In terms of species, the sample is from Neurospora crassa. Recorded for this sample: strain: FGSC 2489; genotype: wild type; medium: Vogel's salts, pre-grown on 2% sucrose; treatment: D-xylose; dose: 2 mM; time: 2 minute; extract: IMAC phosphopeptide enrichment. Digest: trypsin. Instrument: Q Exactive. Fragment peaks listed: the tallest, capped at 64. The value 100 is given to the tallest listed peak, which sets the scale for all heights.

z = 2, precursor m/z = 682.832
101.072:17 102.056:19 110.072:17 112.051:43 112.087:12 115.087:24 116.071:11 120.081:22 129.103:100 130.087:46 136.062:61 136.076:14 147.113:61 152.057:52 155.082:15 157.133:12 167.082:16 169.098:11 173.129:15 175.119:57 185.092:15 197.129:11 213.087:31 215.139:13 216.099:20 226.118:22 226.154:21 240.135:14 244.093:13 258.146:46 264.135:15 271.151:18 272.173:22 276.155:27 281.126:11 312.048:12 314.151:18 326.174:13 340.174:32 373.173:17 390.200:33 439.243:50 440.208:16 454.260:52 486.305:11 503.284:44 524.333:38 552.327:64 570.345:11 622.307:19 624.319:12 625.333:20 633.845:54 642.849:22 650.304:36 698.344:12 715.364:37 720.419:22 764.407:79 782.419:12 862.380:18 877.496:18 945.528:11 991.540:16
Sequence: RNS[+79.9663]VIPDLNEK
Chance of being right: 99%
Calculated mass: 1363.6497 Da | Intensity explained: 55% | Bond coverage: 6 of 10 | Species: Neurospora crassa | Neutral mass: 1363.649 Da | Residues whose order the peaks leave open: R1-N2, S3-I5, P6-D7
Ion assignments: immonium E 102.056; immonium R-NH3 112.087; y1-H2O 129.103; y1-NH3 130.087; y1 147.113; int. PD-CO 185.092; int. PD 213.087; int. NE-CO 216.099; int. NE 244.093; y2-H2O 258.146; b2 271.151; y2 276.155; int. IPD 326.174; b3-H3PO4 340.174; y3-NH3 373.173; y3 390.200; b4-H3PO4 439.243; y4 503.284; b5-H3PO4 552.327; a5 622.307; p-H3PO4²⁺ 633.845; b5 650.304; y6-NH3 698.344; y6 715.364; b7-H3PO4 764.407; b7 862.380; b8-H3PO4 877.496; b9-H3PO4 991.540